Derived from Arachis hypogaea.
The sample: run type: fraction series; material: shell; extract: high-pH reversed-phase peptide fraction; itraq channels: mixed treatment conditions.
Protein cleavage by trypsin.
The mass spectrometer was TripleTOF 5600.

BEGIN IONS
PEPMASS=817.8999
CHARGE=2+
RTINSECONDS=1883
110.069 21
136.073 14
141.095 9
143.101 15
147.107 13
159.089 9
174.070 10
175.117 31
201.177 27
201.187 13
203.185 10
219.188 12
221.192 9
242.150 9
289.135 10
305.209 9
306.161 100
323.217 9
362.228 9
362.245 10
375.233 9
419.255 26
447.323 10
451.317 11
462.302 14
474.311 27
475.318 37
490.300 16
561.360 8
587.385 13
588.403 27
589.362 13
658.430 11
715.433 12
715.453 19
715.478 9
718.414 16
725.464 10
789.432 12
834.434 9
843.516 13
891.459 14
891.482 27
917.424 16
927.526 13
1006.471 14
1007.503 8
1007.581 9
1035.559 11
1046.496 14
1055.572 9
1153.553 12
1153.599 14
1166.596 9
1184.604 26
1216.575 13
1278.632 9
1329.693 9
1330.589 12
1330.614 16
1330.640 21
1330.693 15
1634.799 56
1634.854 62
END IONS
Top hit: (itraq8)-NAVEAYVYDMR
Confidence: very strong, 99%
PTMs: an iTRAQ 8-plex tag on the N-terminus; Error: -13.7 ppm; Bond coverage: 7 of 10; Order taken from the database: Y6-D9
Ions assigned: Y immonium (136.073), y1 (175.117), y2-NH3 (289.135), y2 (306.161), b1 (419.255), a2 (462.302), b2 (490.300), a3 (561.360), b3 (589.362), b4 (718.414), b5 (789.432), y7 (917.424), y10 (1216.575), b9 (1329.693)